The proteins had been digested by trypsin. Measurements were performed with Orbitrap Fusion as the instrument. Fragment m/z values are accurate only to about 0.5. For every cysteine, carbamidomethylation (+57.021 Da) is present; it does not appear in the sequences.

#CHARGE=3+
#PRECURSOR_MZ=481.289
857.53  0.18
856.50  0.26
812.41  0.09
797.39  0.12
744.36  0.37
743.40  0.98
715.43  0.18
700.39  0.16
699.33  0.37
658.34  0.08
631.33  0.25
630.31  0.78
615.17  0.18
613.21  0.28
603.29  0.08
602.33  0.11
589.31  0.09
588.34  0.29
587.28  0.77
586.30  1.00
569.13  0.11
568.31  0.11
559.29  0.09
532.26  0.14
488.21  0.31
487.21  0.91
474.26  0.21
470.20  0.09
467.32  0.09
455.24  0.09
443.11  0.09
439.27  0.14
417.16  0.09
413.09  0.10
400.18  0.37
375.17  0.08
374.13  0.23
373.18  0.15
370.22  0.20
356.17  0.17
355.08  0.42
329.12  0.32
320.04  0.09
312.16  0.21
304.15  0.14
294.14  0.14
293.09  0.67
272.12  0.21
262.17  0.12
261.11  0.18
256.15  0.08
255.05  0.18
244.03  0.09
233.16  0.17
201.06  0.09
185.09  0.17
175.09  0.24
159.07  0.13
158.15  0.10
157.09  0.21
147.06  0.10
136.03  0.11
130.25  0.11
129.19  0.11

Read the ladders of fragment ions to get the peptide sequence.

The uncharged mass of the precursor at m/z 481.289 (3+) is 1440.845 Da.

y series, read from the C-terminus, beginning at water plus a proton (19.018):
y1 175.09: +156.07 = R
y2 272.12: +97.03 = P
y3 329.12: +57.00 = G
y4 400.18: +71.06 = A
y5 487.21: +87.03 = S
y6 586.30: +99.09 = V
y7 699.33: +113.03 = L/I
y8 812.41: +113.08 = L/I
Going from the last y ion to the whole peptide (MH+): 629.44 = a gap that this step does not resolve

b series, N-terminal residue first, counted from a proton (1.007):
b? 370.22: +369.21 = a gap that this step does not resolve
b? 467.32: +97.10 = P
b? 630.31: +162.99 = Y
b? 743.40: +113.09 = L/I
b? 856.50: +113.10 = L/I

Putting the steps together: [369.21]PYLLVSAGPR. This is not a full sequence. L is written for L/I.

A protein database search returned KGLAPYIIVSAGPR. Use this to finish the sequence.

KGLA weighs 369.238, for the gap of 369.21.
Calculated mass 1440.845 Da; observed 1440.845 Da.

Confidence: 99%
Marked peaks:
175.09	y1
272.12	y2
329.12	y3
400.18	y4
487.21	y5
586.30	y6
699.33	y7
812.41	y8
370.22	b4
467.32	b5
630.31	b6
743.40	b7
856.50	b8
157.09	y1-H2O
255.05	y2-NH3
312.16	y3-NH3
470.20	y5-NH3
568.31	y6-H2O
439.27	a5
602.33	a6
136.03	immonium Y
631.33	b6 isotope
700.39	y7 isotope
744.36	b7 isotope
857.53	b8 isotope